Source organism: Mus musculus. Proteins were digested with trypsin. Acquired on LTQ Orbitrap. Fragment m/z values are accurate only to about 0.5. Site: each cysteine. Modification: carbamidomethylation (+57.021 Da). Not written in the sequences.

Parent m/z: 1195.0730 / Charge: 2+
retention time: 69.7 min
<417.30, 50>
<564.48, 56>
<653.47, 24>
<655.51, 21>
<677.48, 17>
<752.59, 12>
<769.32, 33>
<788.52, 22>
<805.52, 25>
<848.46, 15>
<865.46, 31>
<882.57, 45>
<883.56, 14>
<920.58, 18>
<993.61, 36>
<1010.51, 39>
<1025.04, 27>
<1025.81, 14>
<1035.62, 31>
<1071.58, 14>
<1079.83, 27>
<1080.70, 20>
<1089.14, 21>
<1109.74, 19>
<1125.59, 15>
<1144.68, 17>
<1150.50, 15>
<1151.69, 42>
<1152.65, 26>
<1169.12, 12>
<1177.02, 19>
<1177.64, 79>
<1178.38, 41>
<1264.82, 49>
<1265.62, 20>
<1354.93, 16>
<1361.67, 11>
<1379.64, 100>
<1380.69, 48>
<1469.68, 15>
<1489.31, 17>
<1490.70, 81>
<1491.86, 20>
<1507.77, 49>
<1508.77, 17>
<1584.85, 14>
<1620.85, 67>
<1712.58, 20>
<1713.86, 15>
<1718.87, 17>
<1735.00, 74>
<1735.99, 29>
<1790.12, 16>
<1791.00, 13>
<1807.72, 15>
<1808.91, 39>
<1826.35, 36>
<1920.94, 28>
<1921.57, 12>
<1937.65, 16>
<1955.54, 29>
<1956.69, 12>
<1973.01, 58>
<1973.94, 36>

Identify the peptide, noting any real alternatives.
LVQQWNLQDNDDDQLFYTK(+6)
Conf.: firm, 99%
Not ruled out: -

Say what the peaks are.
417.30 y3, 564.48 y4, 677.48 y5, 805.52 y6, 920.58 y7, 1035.62 y8, 1150.50 y9, 1264.82 y10, 1379.64 y11, 1507.77 y12, 1620.85 y13, 1735.00 y14, 1920.94 y15, 1025.04 y16++, 1089.14 y17++, 655.51 b5, 769.32 b6, 882.57 b7, 1010.51 b8, 1125.59 b9, 1469.68 b12, 1584.85 b13, 1973.01 b16, 788.52 y6-NH3, 1361.67 y11-H2O, 1490.70 y12-NH3, 752.59 b6-NH3, 865.46 b7-NH3, 993.61 b8-NH3, 1808.91 b15-NH3, 883.56 b7 iso1, 1265.62 y10 iso1, 1380.69 y11 iso1, 1491.86 y12-NH3 iso1, 1508.77 y12 iso1, 1735.99 y14 iso1, 1973.94 b16 iso1

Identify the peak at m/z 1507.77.
The signal at m/z 1507.77 corresponds to y12, namely the last 12 residues (QDNDDDQLFYTK), charge 1+.

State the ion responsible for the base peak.
What appears at m/z 1379.64 is y11, namely the last 11 residues (DNDDDQLFYTK), charge 1+.

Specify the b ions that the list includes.
b5, b6, b7, b8, b9, b12, b13 and b16.

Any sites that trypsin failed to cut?
Zero missed sites.